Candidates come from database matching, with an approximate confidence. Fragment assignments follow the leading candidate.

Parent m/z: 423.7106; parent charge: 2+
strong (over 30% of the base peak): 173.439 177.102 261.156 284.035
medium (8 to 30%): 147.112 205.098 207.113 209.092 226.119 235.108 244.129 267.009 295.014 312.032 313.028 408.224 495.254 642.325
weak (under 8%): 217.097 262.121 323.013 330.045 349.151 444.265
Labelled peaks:
147.112	y1
177.102	a2
205.098	b2
207.113	FS-CO internal
217.097	FS-H2O internal
235.108	FS internal
244.129	y2-NH3
261.156	y2
262.121	FN internal
349.151	SFN internal
408.224	y3
495.254	y4
642.325	y5
Match: GFFSFNK [confident]
Modified residues: none | Monoisotopic mass: 845.4072 Da | Precursor mass error: -0.6 ppm | Backbone bonds with an ion: 5 of 6 | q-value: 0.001 | Protein's organism: Clostridioides difficile | Measured neutral mass: 845.407 Da

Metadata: The sample analysed here came from Clostridioides difficile 630. Sample conditions: strain: 630; material: cell lysate; extract: RNA-bait pull-down eluate (streptavidin beads). Proteins were subjected to digestion with trypsin. Note that the data were acquired on Orbitrap Fusion with HCD fragmentation.